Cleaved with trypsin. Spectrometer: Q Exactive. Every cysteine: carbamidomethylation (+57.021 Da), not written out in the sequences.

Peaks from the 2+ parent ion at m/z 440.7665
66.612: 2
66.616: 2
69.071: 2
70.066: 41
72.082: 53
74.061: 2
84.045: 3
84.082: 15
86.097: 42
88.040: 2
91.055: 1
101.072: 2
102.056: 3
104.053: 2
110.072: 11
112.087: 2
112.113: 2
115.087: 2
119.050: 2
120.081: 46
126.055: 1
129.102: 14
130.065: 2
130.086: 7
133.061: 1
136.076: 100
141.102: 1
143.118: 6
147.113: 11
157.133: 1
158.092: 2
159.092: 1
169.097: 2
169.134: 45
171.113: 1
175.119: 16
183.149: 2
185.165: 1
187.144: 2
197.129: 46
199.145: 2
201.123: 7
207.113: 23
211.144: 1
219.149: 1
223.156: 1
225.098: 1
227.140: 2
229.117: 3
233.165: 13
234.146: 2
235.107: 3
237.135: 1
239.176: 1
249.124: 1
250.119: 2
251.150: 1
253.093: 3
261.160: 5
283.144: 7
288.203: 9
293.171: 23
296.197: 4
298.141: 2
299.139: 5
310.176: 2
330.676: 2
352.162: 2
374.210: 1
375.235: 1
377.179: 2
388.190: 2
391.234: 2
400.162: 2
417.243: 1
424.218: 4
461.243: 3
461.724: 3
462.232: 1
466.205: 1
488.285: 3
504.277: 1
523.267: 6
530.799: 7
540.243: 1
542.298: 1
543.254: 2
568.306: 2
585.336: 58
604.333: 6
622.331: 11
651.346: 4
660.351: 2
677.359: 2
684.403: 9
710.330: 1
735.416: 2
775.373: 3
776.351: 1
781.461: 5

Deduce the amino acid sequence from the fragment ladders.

Precursor (2+) at m/z 440.7665: neutral mass 879.518 Da.

y ladder, starting at 19.018 for water plus a proton, read from the C-terminus:
y1 175.119: +156.101 = R
y2 288.203: +113.084 = L/I
y3 417.243: +129.040 = E
y4 488.285: +71.042 = A
y5 585.336: +97.051 = P
y6 684.403: +99.067 = V
y7 781.461: +97.058 = P
From: last y ion; to: whole peptide (MH+); difference: 99.06 = V

The b ions, taken from the N-terminus, build up from a proton (1.007):
b2 197.129: +196.122 = a gap, perhaps P + V
b3 296.197: +99.068 = V

Sequence matched: VPVPAELR (theoretical mass 879.518 Da). These steps cannot tell L from I.

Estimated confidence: 0.99
Annotated peaks: 70.066 (immonium P); 72.082 (immonium V); 84.045 (immonium E-H2O); 86.097 (immonium L/I); 102.056 (immonium E); 112.087 (immonium R-NH3); 141.102 (internal PA-CO); 158.092 (y1-NH3); 169.097 (internal PA); 169.134 (a2); 175.119 (y1); 197.129 (b2); 288.203 (y2); 293.171 (y5^2+); 296.197 (b3); 298.141 (internal PAE); 375.235 (b4-H2O); 391.234 (y7^2+); 417.243 (y3); 488.285 (y4); 568.306 (y5-NH3); 585.336 (y5); 684.403 (y6); 781.461 (y7)